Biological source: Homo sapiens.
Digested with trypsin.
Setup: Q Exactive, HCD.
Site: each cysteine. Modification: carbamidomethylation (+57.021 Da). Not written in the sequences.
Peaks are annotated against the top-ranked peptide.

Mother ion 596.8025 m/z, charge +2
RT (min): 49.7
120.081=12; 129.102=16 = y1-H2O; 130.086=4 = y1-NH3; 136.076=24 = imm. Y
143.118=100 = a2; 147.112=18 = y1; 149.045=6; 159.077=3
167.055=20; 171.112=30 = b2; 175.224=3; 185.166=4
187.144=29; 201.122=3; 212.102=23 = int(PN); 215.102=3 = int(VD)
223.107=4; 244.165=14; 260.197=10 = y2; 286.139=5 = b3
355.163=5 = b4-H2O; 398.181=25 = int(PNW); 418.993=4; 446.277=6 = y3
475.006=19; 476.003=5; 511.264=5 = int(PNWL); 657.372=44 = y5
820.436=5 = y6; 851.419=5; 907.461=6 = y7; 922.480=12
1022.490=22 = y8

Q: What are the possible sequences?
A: AVDSYPNWLK
How sure: very strong, 99%

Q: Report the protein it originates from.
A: Extracellular serine/threonine protein kinase FAM20C (FAM20C, Q8IXL6), residues 219 to 228.